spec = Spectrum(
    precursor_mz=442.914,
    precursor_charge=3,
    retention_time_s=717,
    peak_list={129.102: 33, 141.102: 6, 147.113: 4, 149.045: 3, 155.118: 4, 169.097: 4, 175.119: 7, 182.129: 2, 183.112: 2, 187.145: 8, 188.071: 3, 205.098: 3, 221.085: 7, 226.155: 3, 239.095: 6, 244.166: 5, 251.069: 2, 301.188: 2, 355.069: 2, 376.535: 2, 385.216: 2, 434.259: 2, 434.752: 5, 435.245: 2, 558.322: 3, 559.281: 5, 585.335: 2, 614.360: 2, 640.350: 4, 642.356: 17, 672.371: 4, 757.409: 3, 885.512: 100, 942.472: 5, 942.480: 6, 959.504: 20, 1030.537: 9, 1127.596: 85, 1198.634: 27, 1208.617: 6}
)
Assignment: KAPAPFRPASER
Confidence: 0.99
Lower-ranked matches: n/a
Theoretical neutral mass: 1325.7204 Da
Intensity explained: 40%
Bond coverage: 6 of 11
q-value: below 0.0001
Protein match: 182 kDa tankyrase-1-binding protein (TNKS1BP1, Q9C0C2)
Protein positions: 144-155
Species: Homo sapiens
Precursor neutral mass: 1325.720 Da
Annotation:
175.119	y1 +R
559.281	y5
959.504	y8 +PFR
1030.537	y9 +A
1127.596	y10 +P
376.535	y10+++
1198.634	y11 +A
942.480	y8-NH3
182.129	b2-H2O
183.112	b2-NH3

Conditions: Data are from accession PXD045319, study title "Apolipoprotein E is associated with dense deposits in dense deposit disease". The sample was sourced from Homo sapiens. Experimental condition: material: laser-microdissected glomeruli (FFPE kidney biopsy). The protease here was trypsin.